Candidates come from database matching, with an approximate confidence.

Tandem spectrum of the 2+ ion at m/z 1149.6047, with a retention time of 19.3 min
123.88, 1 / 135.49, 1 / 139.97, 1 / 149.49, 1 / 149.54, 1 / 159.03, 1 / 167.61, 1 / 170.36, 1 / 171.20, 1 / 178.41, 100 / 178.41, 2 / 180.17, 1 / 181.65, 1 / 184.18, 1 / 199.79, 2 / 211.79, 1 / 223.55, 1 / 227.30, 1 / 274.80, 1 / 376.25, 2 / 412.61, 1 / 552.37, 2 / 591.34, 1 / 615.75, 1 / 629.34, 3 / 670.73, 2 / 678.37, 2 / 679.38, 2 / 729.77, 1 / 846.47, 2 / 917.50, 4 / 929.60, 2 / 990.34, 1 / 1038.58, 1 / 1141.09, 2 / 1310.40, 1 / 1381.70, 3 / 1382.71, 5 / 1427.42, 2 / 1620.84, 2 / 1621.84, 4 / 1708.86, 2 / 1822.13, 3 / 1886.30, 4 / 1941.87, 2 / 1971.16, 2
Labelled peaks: 629.34 -> y6, 1381.70 -> y14, 1620.84 -> y17, 376.25 -> b1, 591.34 -> b3, 678.37 -> b4, 846.47 -> b6, 917.50 -> b7, 1141.09 -> parent-NH3++, 1382.71 -> y14 isotope
Hits: {"[TMTpro]-AQSSPAAPASLSAPEPASQAR": "90%"}
Modified residues: a TMTpro tag on the N-terminus | Elemental formula: C91[13C]7H161N27[15N]2O34 | Precursor error: +0.5 ppm | Bonds covered: 6 of 20 | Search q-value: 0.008 | From protein: Histone deacetylase 7 (HDAC7, Q8WUI4) | Residues: 484-504 | Precursor neutral mass: 2297.195 Da | Stretches of unproven order: Q2-S3, P5-A6, P8-E15, P16-R21

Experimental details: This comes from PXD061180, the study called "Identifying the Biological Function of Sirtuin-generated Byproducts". The sample was taken from Homo sapiens. Sample conditions: strain: HCT116; material: cell lysate; extract: soluble fraction after 48-58 °C heat gradient; multiplexed treatments: water control, O-acetyl-ADP-ribose, ADP-ribose, nicotinamide, NAD, AMP (1 mM each). Protein digestion was performed with trypsin. Instrument: Orbitrap Fusion Lumos; fragmentation: HCD.